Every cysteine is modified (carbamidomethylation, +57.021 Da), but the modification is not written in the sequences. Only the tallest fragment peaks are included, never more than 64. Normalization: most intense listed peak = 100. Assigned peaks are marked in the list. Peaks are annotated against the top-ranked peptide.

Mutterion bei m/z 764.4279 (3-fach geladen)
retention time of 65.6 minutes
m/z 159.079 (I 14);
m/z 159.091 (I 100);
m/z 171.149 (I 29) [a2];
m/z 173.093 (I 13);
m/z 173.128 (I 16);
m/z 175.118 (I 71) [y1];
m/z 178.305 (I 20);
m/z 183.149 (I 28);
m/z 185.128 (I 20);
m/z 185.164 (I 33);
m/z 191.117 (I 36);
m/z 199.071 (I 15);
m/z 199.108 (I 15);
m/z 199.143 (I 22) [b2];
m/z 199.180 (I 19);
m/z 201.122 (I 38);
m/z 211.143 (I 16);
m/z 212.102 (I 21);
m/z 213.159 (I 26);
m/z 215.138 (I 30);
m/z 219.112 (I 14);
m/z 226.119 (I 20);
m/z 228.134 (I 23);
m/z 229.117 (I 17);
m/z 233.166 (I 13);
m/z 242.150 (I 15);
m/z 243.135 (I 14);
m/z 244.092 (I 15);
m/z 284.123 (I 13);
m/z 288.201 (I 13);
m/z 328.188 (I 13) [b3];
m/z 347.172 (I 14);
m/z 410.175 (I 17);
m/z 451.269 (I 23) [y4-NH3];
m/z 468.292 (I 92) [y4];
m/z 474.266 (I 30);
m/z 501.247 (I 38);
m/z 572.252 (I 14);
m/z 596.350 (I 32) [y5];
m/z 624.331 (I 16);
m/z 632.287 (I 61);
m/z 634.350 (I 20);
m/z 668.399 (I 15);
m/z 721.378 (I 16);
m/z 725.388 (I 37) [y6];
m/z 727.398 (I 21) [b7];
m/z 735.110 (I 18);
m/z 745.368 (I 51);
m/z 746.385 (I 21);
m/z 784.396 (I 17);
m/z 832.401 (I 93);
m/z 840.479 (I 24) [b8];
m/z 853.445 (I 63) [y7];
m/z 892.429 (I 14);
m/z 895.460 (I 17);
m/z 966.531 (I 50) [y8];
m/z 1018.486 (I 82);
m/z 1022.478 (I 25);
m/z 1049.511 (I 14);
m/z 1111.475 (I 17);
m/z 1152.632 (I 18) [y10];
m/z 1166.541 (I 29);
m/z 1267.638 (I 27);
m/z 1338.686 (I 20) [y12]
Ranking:
  VVEATLNILADSVLQEQPPVR [almost certain]
Modified residues: none
Molecular formula: C101H171N27O33
Precursor mass error: +3.8 ppm
Backbone bonds with an ion: 12 of 20
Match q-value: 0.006
Residues the ladder does not order: A4-N7, A10-D11, S12-V13, P18-V20

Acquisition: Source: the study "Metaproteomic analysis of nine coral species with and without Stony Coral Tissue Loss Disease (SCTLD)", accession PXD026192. Experimental condition: organism: Meandrina meandrites; material: coral nubbin (tissue with skeleton). Enzyme used for proteolysis: trypsin. The peptides were measured on Orbitrap Fusion Lumos.